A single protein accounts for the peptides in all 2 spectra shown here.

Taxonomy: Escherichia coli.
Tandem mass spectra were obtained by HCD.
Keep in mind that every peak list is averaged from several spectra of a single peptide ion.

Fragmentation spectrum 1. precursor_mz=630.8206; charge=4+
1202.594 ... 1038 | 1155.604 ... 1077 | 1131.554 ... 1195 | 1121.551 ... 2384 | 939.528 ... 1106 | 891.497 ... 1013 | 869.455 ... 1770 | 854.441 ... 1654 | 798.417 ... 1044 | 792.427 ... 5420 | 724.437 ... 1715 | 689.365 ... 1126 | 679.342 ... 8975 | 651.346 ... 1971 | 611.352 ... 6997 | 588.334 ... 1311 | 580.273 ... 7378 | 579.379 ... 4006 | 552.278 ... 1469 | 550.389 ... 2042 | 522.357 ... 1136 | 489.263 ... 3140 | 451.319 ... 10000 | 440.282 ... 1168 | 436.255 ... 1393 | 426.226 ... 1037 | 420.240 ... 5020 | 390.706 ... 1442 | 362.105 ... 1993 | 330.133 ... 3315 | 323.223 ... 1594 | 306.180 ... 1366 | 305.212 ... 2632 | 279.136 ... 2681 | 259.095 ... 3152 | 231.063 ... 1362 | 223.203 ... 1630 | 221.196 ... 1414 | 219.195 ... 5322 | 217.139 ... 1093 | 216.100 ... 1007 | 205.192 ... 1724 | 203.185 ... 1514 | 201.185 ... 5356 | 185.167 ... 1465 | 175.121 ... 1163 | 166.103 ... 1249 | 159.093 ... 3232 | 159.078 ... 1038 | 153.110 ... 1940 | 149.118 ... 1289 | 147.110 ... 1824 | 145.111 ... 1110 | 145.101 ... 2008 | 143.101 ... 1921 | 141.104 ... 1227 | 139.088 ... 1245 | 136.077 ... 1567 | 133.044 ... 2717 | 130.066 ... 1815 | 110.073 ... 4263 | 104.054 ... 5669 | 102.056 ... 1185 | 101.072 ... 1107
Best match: (itraq8)-DC(cam)VLVDDMIDTGGTLC(cam)K(itraq8) (99%)
Peak identities:
1202.594 ... 1038 unassigned | 1155.604 ... 1077 y8 | 1131.554 ... 1195 unassigned | 1121.551 ... 2384 b7 | 939.528 ... 1106 y6 | 891.497 ... 1013 b5 | 869.455 ... 1770 unassigned | 854.441 ... 1654 unassigned | 798.417 ... 1044 unassigned | 792.427 ... 5420 b4 | 724.437 ... 1715 y3 | 689.365 ... 1126 unassigned | 679.342 ... 8975 b3 | 651.346 ... 1971 a3 | 611.352 ... 6997 y2 | 588.334 ... 1311 unassigned | 580.273 ... 7378 b2 | 579.379 ... 4006 unassigned | 552.278 ... 1469 a2 | 550.389 ... 2042 unassigned | 522.357 ... 1136 unassigned | 489.263 ... 3140 unassigned | 451.319 ... 10000 y1 | 440.282 ... 1168 unassigned | 436.255 ... 1393 unassigned | 426.226 ... 1037 unassigned | 420.240 ... 5020 b1 | 390.706 ... 1442 unassigned | 362.105 ... 1993 int DDM | 330.133 ... 3315 int VDD | 323.223 ... 1594 unassigned | 306.180 ... 1366 y2²⁺ | 305.212 ... 2632 cleaved tag | 279.136 ... 2681 unassigned | 259.095 ... 3152 unassigned | 231.063 ... 1362 unassigned | 223.203 ... 1630 unassigned | 221.196 ... 1414 unassigned | 219.195 ... 5322 unassigned | 217.139 ... 1093 unassigned | 216.100 ... 1007 int TGG | 205.192 ... 1724 unassigned | 203.185 ... 1514 unassigned | 201.185 ... 5356 unassigned | 185.167 ... 1465 unassigned | 175.121 ... 1163 unassigned | 166.103 ... 1249 unassigned | 159.093 ... 3232 unassigned | 159.078 ... 1038 unassigned | 153.110 ... 1940 unassigned | 149.118 ... 1289 unassigned | 147.110 ... 1824 unassigned | 145.111 ... 1110 unassigned | 145.101 ... 2008 unassigned | 143.101 ... 1921 unassigned | 141.104 ... 1227 unassigned | 139.088 ... 1245 unassigned | 136.077 ... 1567 unassigned | 133.044 ... 2717 immonium C(cam) | 130.066 ... 1815 unassigned | 110.073 ... 4263 unassigned | 104.054 ... 5669 immonium M | 102.056 ... 1185 unassigned | 101.072 ... 1107 unassigned

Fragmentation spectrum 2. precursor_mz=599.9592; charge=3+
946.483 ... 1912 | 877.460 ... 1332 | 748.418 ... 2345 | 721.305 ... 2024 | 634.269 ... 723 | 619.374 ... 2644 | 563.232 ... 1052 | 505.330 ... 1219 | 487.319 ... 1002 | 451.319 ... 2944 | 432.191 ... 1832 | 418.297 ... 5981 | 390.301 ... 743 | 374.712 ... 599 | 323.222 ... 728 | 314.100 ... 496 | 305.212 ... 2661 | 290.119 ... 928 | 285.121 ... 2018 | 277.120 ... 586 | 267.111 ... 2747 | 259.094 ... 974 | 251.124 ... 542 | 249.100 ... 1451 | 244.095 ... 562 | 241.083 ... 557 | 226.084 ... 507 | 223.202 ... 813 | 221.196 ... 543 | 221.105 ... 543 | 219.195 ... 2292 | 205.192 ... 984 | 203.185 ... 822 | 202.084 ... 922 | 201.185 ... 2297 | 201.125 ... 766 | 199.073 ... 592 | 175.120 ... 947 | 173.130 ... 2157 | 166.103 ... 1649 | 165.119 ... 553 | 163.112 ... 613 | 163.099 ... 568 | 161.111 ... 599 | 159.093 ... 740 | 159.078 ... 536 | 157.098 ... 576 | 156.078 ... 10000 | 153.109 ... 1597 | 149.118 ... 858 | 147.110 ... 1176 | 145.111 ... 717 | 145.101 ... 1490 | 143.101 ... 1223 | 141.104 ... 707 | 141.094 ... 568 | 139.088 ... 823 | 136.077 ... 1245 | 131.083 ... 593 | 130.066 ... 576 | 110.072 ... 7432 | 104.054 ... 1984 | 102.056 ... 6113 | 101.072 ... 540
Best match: (itraq8)-ISNEESISAMFEH (99%)
Peak identities:
946.483 ... 1912 b6-H2O | 877.460 ... 1332 b5 | 748.418 ... 2345 b4 | 721.305 ... 2024 y6 | 634.269 ... 723 y5 | 619.374 ... 2644 b3 | 563.232 ... 1052 y4 | 505.330 ... 1219 b2 | 487.319 ... 1002 b2-H2O | 451.319 ... 2944 unassigned | 432.191 ... 1832 y3 | 418.297 ... 5981 b1 | 390.301 ... 743 a1 | 374.712 ... 599 unassigned | 323.222 ... 728 unassigned | 314.100 ... 496 unassigned | 305.212 ... 2661 cleaved tag | 290.119 ... 928 int SAM | 285.121 ... 2018 y2 | 277.120 ... 586 int FE | 267.111 ... 2747 y2-H2O | 259.094 ... 974 int EE | 251.124 ... 542 unassigned | 249.100 ... 1451 unassigned | 244.095 ... 562 int NE | 241.083 ... 557 int EE-H2O | 226.084 ... 507 int NE-H2O | 223.202 ... 813 unassigned | 221.196 ... 543 unassigned | 221.105 ... 543 unassigned | 219.195 ... 2292 unassigned | 205.192 ... 984 unassigned | 203.185 ... 822 unassigned | 202.084 ... 922 int SN | 201.185 ... 2297 unassigned | 201.125 ... 766 int SI | 199.073 ... 592 unassigned | 175.120 ... 947 unassigned | 173.130 ... 2157 int SI-CO | 166.103 ... 1649 unassigned | 165.119 ... 553 unassigned | 163.112 ... 613 unassigned | 163.099 ... 568 unassigned | 161.111 ... 599 unassigned | 159.093 ... 740 unassigned | 159.078 ... 536 int SA | 157.098 ... 576 unassigned | 156.078 ... 10000 y1 | 153.109 ... 1597 unassigned | 149.118 ... 858 unassigned | 147.110 ... 1176 unassigned | 145.111 ... 717 unassigned | 145.101 ... 1490 unassigned | 143.101 ... 1223 unassigned | 141.104 ... 707 unassigned | 141.094 ... 568 unassigned | 139.088 ... 823 unassigned | 136.077 ... 1245 unassigned | 131.083 ... 593 int SA-CO | 130.066 ... 576 unassigned | 110.072 ... 7432 immonium H | 104.054 ... 1984 immonium M | 102.056 ... 6113 immonium E | 101.072 ... 540 unassigned

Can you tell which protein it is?
Ribose-phosphate pyrophosphokinase (prs, P0A717).

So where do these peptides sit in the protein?
DCVLVDDMIDTGGTLCK (215-231), ISNEESISAMFEH (303-315).

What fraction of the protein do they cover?
In residues: 30 of 315, or 10%.